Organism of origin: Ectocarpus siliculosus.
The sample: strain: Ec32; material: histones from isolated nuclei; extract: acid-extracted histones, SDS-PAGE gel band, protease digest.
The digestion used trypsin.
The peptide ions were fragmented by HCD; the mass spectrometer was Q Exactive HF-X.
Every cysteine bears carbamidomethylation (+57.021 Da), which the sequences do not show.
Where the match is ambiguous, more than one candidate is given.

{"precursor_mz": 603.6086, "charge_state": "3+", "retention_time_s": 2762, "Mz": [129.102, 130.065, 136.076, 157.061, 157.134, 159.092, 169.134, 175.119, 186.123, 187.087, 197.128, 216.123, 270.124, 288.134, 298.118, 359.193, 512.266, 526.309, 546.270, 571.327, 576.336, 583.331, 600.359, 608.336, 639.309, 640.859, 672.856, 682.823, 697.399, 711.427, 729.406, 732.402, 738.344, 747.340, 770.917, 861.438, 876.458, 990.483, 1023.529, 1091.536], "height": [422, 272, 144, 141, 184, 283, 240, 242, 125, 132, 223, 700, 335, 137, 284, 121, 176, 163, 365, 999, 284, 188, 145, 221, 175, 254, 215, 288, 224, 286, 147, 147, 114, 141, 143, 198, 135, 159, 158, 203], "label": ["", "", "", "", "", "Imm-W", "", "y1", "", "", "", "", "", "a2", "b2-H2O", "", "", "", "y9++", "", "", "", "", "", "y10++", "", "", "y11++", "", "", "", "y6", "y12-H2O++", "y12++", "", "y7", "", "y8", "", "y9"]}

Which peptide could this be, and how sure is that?
EWESWTEEEQATKR - 99%

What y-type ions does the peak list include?
y1, y6, y7, y8, y9, y10, y11 and y12.